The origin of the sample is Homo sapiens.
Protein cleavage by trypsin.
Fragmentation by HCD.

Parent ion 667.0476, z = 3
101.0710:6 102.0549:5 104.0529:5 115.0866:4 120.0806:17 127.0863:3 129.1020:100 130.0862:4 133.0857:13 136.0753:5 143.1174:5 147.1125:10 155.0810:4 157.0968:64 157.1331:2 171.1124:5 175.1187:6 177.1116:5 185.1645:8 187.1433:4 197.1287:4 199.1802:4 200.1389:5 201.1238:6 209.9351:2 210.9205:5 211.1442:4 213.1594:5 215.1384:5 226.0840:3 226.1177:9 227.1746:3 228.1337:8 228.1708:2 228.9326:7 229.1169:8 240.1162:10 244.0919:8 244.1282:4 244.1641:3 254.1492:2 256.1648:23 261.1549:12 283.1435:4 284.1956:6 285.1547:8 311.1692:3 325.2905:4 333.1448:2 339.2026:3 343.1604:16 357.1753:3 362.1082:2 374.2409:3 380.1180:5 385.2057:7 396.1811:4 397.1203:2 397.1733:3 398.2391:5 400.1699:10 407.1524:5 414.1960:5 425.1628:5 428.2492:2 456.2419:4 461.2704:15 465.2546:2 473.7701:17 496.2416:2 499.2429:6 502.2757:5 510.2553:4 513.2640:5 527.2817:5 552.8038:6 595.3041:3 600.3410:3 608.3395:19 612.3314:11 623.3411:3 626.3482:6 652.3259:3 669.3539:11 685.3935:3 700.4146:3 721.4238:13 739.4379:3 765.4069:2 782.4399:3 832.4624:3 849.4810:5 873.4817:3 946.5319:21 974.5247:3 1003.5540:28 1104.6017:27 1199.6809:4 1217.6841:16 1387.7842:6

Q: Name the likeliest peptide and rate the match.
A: {"(carb)-IVENLGILTGPQLFSLNK": "secure, 99%"}

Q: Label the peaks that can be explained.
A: a1 = 129.1020; b1 = 157.0968; y9 = 1003.5540; y10 = 1104.6017; b2 = 256.1648; y8 = 946.5319; y5 = 608.3395; y8 2+ = 473.7701; immonium F = 120.0806; y11 = 1217.6841; internal VEN = 343.1604; y4 = 461.2704; y6 = 721.4238; y2 = 261.1549; b5 = 612.3314; b6 = 669.3539; y1 = 147.1125; internal PQ = 226.1177; internal VE = 229.1169; internal NL = 228.1337; internal EN = 244.0919; internal NLG = 285.1547; b3 = 385.2057; immonium Q = 101.0710; internal LGI = 284.1956; internal SL = 201.1238; y13 = 1387.7842; y10 2+ = 552.8038; internal LG-CO = 143.1174; internal NL-CO = 200.1389; y7 = 849.4810; immonium E = 102.0549; y9 2+ = 502.2757; internal LG = 171.1124; internal ENLG = 414.1960; internal LT = 215.1384; internal NLGI = 398.2391; y1-NH3 = 130.0862; internal LT-H2O = 197.1287; internal VENL = 456.2419; y2-NH3 = 244.1282; y11-H2O = 1199.6809; internal IL-CO = 199.1802; internal LT-CO = 187.1433; internal GP = 155.0810; internal ENL = 357.1753; internal GP-CO = 127.0863; b7 = 782.4399; internal PQL = 339.2026; b6-NH3 = 652.3259; internal IL = 227.1746; y13-H2O 2+ = 685.3935; y3 = 374.2409; y11-H2O 2+ = 600.3410; b5-NH3 = 595.3041; a2 = 228.1708; y8-NH3 2+ = 465.2546; b7-NH3 = 765.4069

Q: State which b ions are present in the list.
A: b1, b2, b3, b5, b6 and b7.